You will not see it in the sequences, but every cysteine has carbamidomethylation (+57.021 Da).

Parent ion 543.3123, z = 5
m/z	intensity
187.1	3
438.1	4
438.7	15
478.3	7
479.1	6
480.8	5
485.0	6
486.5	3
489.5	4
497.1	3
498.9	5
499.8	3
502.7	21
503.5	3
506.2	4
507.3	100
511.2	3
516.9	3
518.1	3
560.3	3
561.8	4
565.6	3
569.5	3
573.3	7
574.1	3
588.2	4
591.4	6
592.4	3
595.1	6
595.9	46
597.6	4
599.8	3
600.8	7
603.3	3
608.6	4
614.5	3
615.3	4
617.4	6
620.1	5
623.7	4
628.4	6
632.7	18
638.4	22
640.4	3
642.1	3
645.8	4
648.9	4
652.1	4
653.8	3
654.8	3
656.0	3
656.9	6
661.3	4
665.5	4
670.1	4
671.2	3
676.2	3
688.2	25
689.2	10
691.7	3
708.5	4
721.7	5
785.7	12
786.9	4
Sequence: DAKEEDIKTIQEIRPNLKLIKFA (firm)
Molecular formula: C122H206N32O37; Mass error: +1.1 ppm; Share of listed intensity explained: 20%; Backbone bonds with an ion: 7 of 22; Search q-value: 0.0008; Protein's organism: Schizosaccharomyces pombe
Marked peaks:
688.2  b_6
638.4  y_16+++
438.7  y_11+++
785.7  y_13++
689.2  b_6 M+1
478.3  y_4
591.4  y_5
187.1  b_2

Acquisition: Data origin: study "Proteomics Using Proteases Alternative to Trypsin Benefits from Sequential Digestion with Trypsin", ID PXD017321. The sample is from Schizosaccharomyces pombe OY26. Cells lysed in RIPA with protease inhibitors, short in-gel run on 4-12% Bis-Tris gel, reduction/alkylation, in-gel digestion (AspN or GluC, 16 h), C18 StageTip desalting; nanoLC C18 110 min gradient, Orbitrap Elite, top-20 CID in ion trap. Sample details: strain: oy26; material: whole cell lysate; extract: in-gel digest with AspN. The proteins had been digested by Asp-N. Which instrument and fragmentation? LTQ Orbitrap Elite and CID. Fragments were measured at unit resolution, so match them within 0.5 m/z.